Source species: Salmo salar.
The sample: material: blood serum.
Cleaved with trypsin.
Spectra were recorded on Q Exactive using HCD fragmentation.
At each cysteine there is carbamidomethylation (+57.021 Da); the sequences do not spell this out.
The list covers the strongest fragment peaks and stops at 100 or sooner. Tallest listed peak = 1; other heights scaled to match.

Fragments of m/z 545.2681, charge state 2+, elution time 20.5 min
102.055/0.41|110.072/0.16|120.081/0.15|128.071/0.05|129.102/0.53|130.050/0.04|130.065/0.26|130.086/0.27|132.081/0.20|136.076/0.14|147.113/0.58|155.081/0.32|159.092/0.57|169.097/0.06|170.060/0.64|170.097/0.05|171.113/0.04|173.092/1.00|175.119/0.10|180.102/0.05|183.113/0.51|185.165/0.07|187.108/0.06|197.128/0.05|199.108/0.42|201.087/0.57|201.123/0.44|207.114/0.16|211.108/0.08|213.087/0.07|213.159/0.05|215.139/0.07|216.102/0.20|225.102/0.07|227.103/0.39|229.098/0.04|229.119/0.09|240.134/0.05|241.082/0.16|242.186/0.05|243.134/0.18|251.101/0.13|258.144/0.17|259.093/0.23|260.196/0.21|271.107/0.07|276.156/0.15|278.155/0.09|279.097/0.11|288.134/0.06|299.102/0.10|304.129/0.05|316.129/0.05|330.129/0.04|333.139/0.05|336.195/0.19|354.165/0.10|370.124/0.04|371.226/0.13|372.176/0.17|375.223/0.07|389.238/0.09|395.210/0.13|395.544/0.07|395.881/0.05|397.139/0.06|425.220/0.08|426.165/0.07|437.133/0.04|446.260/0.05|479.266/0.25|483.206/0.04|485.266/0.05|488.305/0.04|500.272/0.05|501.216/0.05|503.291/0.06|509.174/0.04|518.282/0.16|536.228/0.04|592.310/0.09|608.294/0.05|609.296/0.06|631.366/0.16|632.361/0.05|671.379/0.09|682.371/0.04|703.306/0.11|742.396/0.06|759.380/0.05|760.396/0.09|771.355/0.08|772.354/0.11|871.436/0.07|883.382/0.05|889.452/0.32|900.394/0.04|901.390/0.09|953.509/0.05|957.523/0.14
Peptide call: AEEELEELK [0.99]
Modifications: none; Elemental formula: C46H76N10O20; Precursor error: -1.9 ppm; Bond coverage: 7 of 8; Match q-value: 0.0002
Annotation:
- y1, 147.113
- y2, 260.196
- y3, 389.238
- y4, 518.282
- y5, 631.366
- y7, 889.452
- b2, 201.087
- b3, 330.129
- y1-18, 129.102
- y1-17, 130.086
- y2-18, 242.186
- y3-18, 371.226
- y4-18, 500.272
- y6-18, 742.396
- y7-18, 871.436
- a2, 173.092
- EEL-18 internal, 354.165
- EEL internal, 372.176
- EEEL internal, 501.216
- immonium E, 102.055